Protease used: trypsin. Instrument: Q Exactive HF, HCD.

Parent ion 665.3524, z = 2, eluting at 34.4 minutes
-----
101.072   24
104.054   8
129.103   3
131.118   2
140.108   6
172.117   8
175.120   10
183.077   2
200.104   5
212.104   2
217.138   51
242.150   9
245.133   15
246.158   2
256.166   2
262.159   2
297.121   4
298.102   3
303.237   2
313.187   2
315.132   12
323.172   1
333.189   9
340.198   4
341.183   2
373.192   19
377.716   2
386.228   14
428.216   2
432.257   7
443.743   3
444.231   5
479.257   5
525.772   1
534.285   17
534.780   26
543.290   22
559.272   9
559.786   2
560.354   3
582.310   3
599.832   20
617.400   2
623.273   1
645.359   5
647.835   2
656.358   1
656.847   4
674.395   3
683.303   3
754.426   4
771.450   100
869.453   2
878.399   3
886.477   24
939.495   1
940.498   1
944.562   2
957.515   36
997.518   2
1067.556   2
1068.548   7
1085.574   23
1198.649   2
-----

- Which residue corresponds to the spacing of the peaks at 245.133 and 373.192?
  A residue mass of 128.059, that of glutamine (Q), matches the observed gap of 128.059.

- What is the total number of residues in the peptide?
  The peptide is 12 residues long.

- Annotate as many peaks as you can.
  175.120 y1 +R; 246.158 y2 +A; 333.189 y3 +S; 432.257 y4 +V; 560.354 y5 +K; 674.395 y6 +N; 771.450 y7 +P; 386.228 y7^2+; 886.477 y8 +D; 443.743 y8^2+; 957.515 y9 +A; 479.257 y9^2+; 1085.574 y10 +Q; 543.290 y10^2+; 1198.649 y11 +L; 599.832 y11^2+; 245.133 b2 +ML; 373.192 b3 +Q; 444.231 b4 +A; 997.518 b9; 754.426 y7-17; 377.716 y7-17^2+; 869.453 y8-17; 939.495 y9-18; 1067.556 y10-18; 1068.548 y10-17; 534.285 y10-18^2+; 534.780 y10-17^2+; 217.138 a2; 200.104 int. QA; 212.104 int. PN; 242.150 int. LQ; 313.187 int. LQA; 315.132 int. QAD; 340.198 int. PNK; 428.216 int. LQAD; 101.072 imm(Q); 104.054 imm(M); 940.498 y9-18 13C

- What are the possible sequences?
  MLQADPNKVSAR, confident